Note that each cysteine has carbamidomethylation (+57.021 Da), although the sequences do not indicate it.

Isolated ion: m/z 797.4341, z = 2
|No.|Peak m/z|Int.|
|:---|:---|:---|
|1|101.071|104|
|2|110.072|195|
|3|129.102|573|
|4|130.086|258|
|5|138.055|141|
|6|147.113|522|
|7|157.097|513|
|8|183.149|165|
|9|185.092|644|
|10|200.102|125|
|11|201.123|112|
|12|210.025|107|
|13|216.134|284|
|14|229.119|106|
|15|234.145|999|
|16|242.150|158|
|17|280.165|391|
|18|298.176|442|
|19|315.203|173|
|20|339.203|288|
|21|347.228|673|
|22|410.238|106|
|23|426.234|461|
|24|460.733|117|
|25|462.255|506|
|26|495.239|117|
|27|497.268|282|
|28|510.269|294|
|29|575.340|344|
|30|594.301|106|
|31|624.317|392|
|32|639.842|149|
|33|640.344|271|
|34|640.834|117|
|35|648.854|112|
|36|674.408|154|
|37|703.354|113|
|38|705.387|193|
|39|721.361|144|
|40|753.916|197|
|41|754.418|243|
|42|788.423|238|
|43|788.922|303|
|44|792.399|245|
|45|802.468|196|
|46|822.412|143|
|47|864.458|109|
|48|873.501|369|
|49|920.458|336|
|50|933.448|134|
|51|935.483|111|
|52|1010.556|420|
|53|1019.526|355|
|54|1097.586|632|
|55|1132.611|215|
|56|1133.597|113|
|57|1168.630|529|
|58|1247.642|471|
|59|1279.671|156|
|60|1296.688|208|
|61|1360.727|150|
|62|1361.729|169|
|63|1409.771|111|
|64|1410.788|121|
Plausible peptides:
  SPLQASHAQVLDLSK: firm
Error: +0.9 ppm
Share of listed intensity explained: 89%
Backbone bonds with an ion: 14 of 14
Protein match: Leucine-rich repeat-containing protein 25 (Lrrc25, Q8K1T1)
Residues: 60-74
Taxon: Mus musculus
Measured neutral mass: 1592.854 Da
Residues the ladder does not order: none
Interpreted peaks: imm(Q) 101.07 | imm(H) 110.07 | y(1)-H2O 129.10 | y(1)-NH3 130.09 | y(1) 147.11 | a(2) 157.10 | b(2) 185.09 | int. QA 200.10 | int. LS 201.12 | y(2)-H2O 216.13 | int. LD 229.12 | y(2) 234.15 | int. LQ 242.15 | b(3)-H2O 280.17 | b(3) 298.18 | int. PLQ 339.20 | y(3) 347.23 | int. PLQA 410.24 | b(4) 426.23 | b(9) 2+ 460.73 | y(4) 462.26 | b(5) 497.27 | b(10) 2+ 510.27 | y(5) 575.34 | b(12) 2+ 624.32 | y(12)-H2O 2+ 639.84 | y(12) 2+ 648.85 | y(6) 674.41 | b(7)-H2O 703.35 | y(13) 2+ 705.39 | b(7) 721.36 | y(14) 2+ 753.92 | y(14) 2+ M+1 754.42 | precursor-H2O 2+ 788.42 | precursor-NH3 2+ 788.92 | b(8) 792.40 | y(7) 802.47 | y(8) 873.50 | b(9) 920.46 | y(9) 1010.56 | b(10) 1019.53 | y(10) 1097.59 | b(11) 1132.61 | y(11) 1168.63 | b(12) 1247.64 | y(12)-NH3 1279.67 | y(12) 1296.69 | b(13) 1360.73 | b(13) M+1 1361.73 | y(13) 1409.77

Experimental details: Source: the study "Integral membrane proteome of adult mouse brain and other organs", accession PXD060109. Origin (species): Mus musculus. Conditions of this sample: genotype: wild type; material: spleen; extract: integral membrane fraction (carbonate-extracted); time: adult. enzyme=trypsin.